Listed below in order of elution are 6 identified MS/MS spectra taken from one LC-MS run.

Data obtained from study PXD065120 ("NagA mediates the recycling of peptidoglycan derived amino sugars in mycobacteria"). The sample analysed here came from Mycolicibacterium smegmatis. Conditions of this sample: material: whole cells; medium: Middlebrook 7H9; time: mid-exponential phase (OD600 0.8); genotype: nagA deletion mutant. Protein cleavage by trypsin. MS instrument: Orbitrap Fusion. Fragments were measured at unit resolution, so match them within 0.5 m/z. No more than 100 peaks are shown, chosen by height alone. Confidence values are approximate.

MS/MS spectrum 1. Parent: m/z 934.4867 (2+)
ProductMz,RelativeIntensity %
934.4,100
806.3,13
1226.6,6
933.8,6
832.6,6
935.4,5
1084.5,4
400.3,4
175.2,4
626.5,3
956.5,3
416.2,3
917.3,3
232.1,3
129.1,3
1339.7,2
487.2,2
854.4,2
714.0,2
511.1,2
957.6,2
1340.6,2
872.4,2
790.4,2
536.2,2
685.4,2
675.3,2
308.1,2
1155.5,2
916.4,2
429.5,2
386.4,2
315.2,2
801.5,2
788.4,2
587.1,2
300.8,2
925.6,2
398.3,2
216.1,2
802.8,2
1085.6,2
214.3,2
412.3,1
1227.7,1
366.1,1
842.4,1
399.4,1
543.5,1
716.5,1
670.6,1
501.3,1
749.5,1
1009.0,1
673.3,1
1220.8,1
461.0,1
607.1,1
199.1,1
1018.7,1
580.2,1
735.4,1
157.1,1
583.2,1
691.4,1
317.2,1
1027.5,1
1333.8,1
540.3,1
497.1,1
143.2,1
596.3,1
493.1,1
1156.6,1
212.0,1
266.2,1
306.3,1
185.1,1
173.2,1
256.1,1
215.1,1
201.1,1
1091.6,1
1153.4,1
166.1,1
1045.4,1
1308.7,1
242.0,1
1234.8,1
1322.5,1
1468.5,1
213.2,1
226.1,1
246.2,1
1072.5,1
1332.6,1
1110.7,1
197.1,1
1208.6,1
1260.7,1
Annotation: 246.2 is y2; 400.3 is y4; 487.2 is y5; 842.4 is y8; 1072.5 is y10; 1332.6 is y12; 716.5 is y13(2+); 308.1 is b3; 536.2 is b5; 129.1 is y1-H2O; 540.3 is y6-H2O; 143.2 is a2; 925.6 is p-H2O(2+)
Proposed sequence: LGHEVLFDDRQASPGVK (strong); or VTNTLIAAGAGVDTHYHK (very weak)
Theoretical neutral mass: 1866.9588 Da
Bonds covered: 8 of 16
Protein: Proline--tRNA ligase (proS, A0QVM0)

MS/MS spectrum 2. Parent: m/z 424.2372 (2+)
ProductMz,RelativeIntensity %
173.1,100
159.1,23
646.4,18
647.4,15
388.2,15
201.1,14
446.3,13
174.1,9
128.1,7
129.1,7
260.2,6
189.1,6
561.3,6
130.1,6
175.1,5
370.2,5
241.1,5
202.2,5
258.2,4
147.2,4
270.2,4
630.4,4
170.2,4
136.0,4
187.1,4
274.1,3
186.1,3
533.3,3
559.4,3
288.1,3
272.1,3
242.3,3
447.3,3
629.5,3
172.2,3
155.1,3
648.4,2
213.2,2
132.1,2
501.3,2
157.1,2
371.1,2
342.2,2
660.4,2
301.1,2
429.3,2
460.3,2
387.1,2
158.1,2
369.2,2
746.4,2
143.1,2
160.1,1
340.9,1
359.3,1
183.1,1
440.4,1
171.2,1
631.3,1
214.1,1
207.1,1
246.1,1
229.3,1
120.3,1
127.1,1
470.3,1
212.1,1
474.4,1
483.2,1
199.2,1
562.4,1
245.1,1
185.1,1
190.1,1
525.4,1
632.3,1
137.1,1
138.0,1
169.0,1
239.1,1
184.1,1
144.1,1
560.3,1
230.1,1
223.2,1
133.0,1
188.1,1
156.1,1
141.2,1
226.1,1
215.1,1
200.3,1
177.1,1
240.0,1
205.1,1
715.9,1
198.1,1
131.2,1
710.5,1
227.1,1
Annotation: 147.2 is y1; 260.2 is y2; 446.3 is y3; 533.3 is y4; 647.4 is y5; 201.1 is b2; 629.5 is y5-H2O; 630.4 is y5-NH3; 173.1 is a2; 159.1 is Imm-W; 447.3 is y3 13C; 631.3 is y5-NH3 13C; 648.4 is y5 13C
Proposed sequence: TVNSWLK (very strong)
Theoretical neutral mass: 846.4600 Da
Bonds covered: 5 of 6
Protein: Uncharacterized protein (MSMEI_3434, I7G314)

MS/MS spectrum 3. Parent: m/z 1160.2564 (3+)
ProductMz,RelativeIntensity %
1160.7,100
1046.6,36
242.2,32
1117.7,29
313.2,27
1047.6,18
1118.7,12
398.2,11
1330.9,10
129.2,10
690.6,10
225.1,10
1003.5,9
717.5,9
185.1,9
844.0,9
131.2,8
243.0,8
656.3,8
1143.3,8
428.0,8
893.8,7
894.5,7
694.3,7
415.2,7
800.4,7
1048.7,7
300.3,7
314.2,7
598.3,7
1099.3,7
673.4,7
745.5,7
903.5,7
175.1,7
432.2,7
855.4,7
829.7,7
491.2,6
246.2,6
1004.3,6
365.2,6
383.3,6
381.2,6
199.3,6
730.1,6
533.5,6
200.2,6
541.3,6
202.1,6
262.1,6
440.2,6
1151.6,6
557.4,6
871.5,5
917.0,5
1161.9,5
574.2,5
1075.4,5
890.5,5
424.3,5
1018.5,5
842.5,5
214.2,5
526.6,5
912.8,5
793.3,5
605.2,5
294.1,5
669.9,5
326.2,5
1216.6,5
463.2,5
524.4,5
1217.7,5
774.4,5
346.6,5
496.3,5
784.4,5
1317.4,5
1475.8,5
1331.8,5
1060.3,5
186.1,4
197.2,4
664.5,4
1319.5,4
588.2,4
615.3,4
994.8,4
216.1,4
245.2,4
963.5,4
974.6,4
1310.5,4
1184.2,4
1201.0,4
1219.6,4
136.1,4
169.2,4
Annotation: 246.2 is y2; 432.2 is y4; 533.5 is y5; 1046.6 is y10; 1117.7 is y11; 1216.6 is y12; 1330.9 is y13; 1319.5 is y27(2+); 242.2 is b2; 313.2 is b3; 541.3 is b5; 842.5 is b8; 730.1 is b15(2+); 129.2 is y1-H2O; 1475.8 is y14-H2O; 225.1 is b2-NH3; 214.2 is a2; 136.1 is Imm-Y; 1047.6 is y10 13C; 1118.7 is y11 13C; 1331.8 is y13 13C
Proposed sequence: IQAIDETAAASSGDKDVAGANYNVAPTTTITSVVK (strong)
Theoretical neutral mass: 3477.7475 Da
Bonds covered: 12 of 34

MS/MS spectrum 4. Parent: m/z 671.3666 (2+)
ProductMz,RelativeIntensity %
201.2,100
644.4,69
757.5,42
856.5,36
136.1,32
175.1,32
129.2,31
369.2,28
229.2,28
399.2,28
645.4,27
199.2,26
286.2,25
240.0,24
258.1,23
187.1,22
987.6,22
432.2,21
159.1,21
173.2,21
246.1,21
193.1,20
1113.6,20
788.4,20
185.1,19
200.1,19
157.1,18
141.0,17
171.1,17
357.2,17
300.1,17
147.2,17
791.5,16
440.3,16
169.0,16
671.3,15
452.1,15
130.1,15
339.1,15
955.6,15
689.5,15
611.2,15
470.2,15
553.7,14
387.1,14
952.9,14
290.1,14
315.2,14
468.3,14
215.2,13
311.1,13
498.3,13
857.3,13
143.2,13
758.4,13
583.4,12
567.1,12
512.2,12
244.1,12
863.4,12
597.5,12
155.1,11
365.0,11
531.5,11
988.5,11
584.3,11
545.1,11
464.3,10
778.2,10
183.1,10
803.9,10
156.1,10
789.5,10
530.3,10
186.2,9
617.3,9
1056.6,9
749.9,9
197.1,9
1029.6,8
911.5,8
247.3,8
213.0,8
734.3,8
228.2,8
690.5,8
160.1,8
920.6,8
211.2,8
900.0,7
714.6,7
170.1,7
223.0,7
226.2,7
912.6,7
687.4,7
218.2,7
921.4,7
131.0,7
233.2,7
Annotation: 147.2 is y1; 246.1 is y2; 432.2 is y4; 644.4 is y6; 757.5 is y7; 856.5 is y8; 955.6 is y9; 1056.6 is y10; 1113.6 is y11; 229.2 is b2; 286.2 is b3; 387.1 is b4; 129.2 is y1-H2O; 228.2 is y2-H2O; 530.3 is y5-NH3; 211.2 is b2-H2O; 369.2 is b4-H2O; 468.3 is b5-H2O; 201.2 is a2; 258.1 is a3; 645.4 is y6 13C; 758.4 is y7 13C
Proposed sequence: DIGTVVLPDADVK (very strong)
Theoretical neutral mass: 1340.7187 Da
Bonds covered: 9 of 12
Protein: Cytidylate kinase (cmk, A0QYQ0)

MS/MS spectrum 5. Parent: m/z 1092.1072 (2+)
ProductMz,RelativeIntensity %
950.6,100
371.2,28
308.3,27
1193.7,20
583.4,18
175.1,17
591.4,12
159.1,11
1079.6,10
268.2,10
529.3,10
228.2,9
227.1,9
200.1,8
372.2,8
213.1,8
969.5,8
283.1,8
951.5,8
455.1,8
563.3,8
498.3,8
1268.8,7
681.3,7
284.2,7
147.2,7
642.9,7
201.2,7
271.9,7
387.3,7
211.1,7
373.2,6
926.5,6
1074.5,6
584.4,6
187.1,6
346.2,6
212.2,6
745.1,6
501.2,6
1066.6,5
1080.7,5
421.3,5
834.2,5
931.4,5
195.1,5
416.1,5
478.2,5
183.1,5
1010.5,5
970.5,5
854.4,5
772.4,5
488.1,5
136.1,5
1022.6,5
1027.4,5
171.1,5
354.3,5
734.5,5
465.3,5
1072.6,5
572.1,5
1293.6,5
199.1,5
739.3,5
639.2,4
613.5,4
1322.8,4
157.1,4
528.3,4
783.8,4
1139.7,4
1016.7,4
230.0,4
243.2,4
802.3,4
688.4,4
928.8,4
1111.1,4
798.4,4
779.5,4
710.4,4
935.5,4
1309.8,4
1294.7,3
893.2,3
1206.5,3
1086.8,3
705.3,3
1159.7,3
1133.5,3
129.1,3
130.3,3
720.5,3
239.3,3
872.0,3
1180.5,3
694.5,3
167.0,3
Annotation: 175.1 is y1; 772.4 is y7; 935.5 is y8; 1022.6 is y9; 1079.6 is y10; 950.6 is y18(2+); 171.1 is b2; 478.2 is b5; 591.4 is b6; 688.4 is b7; 529.3 is y5-H2O; 1086.8 is b11-H2O; 563.3 is a6; 136.1 is Imm-Y; 1080.7 is y10 13C
Proposed sequence: LGLPPLPTTTIGSYPQTSAIR (very strong)
Theoretical neutral mass: 2182.1998 Da
Bonds covered: 10 of 20
Protein: 5-methyltetrahydropteroyltriglutamate--homocysteine methyltransferase (metE, A0R6Q9)

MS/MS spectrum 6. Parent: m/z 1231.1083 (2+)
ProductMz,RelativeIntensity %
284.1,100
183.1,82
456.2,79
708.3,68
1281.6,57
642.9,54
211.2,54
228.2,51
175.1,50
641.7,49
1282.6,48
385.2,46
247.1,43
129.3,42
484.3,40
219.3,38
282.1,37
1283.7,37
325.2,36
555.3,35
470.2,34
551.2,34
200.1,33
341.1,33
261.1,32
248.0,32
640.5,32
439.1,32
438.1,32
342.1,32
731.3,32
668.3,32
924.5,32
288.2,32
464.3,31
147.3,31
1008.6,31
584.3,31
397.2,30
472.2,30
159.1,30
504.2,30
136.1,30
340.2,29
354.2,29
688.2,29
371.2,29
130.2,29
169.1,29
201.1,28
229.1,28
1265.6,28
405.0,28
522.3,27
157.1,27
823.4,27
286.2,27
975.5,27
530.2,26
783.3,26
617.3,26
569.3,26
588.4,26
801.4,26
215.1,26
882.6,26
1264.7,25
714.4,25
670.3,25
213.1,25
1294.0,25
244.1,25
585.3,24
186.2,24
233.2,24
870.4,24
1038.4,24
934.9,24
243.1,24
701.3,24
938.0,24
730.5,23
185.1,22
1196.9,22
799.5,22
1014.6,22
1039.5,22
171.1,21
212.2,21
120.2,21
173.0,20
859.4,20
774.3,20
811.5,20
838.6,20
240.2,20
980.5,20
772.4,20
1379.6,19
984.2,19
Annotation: 175.1 is y1; 288.2 is y2; 522.3 is y4; 708.3 is y6; 823.4 is y7; 924.5 is y8; 1038.4 is y9; 1264.7 is y11; 1379.6 is y12; 211.2 is b2; 282.1 is b3; 397.2 is b4; 569.3 is b6; 668.3 is b7; 783.3 is b8; 157.1 is y1-H2O; 504.2 is y4-H2O; 551.2 is b6-H2O; 183.1 is a2; 120.2 is Imm-F
Proposed sequence: LPADTAVDAEVDLLNTDGEFSLR (very strong)
Theoretical neutral mass: 2460.2020 Da
Bonds covered: 15 of 22
Protein: Uncharacterized protein (MSMEG_0447, A0QPM2)